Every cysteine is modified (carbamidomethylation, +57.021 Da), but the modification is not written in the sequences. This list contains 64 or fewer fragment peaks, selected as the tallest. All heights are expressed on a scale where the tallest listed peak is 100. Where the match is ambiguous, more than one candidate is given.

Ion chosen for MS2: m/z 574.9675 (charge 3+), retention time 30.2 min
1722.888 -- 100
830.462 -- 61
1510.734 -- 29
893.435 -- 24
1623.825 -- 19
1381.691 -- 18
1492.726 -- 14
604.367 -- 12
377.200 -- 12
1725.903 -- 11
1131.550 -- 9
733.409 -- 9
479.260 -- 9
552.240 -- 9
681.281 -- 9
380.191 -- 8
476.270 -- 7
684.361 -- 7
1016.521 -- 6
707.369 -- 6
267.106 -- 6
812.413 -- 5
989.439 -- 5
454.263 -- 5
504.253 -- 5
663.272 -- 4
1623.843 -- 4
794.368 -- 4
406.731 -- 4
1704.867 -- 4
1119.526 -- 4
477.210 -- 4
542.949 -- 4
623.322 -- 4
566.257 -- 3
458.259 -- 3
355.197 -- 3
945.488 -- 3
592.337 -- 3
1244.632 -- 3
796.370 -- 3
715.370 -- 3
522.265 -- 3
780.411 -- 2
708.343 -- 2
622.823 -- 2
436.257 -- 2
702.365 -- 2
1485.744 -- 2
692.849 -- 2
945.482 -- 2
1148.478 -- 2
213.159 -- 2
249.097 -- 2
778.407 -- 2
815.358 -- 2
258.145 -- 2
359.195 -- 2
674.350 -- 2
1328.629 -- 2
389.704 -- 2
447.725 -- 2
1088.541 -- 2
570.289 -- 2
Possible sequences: {"VIEHLDADPEKVTEK": "very strong"}
Calculated monoisotopic mass: 1721.8836 Da
Share of listed intensity explained: 80%
Bonds covered: 12 of 14
Protein: Acyl carrier protein (acpP, B8GVP4)
Organism: Caulobacter vibrioides
Precursor neutral mass: 1721.881 Da
Cleavage: one end was not made by the enzyme
Residues whose order the peaks leave open: T13-K15
Identified fragments: 1722.888 -> precursor, 830.462 -> y7, 1510.734 -> y13, 893.435 -> b8, 1623.825 -> y14, 1381.691 -> y12, 1492.726 -> y13-H2O, 604.367 -> y5, 377.200 -> y3, 1131.550 -> y10, 733.409 -> y6, 479.260 -> b4, 380.191 -> internal IEH, 476.270 -> y4, 1016.521 -> y9, 707.369 -> b6, 267.106 -> internal EH, 812.413 -> y14^2, 454.263 -> internal PEKV, 504.253 -> y13^3, 406.731 -> y7-H2O^2, 1119.526 -> b10, 623.322 -> y11^2 iso1, 458.259 -> y4-H2O, 355.197 -> internal PEK, 945.488 -> y8, 592.337 -> b5, 1244.632 -> y11, 715.370 -> b13-H2O^2, 622.823 -> y11^2, 213.159 -> b2, 249.097 -> internal EH-H2O, 778.407 -> b7, 258.145 -> y2-H2O, 359.195 -> y3-H2O, 389.704 -> b7^2

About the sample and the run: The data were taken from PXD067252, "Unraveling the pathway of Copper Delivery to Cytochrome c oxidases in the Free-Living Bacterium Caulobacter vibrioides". The sample derives from Caulobacter vibrioides NA1000. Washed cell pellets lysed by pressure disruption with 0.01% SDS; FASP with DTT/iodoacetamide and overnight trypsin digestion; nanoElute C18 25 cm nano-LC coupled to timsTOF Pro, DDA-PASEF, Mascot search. Proteins were subjected to digestion with trypsin. Measured on timsTOF Pro.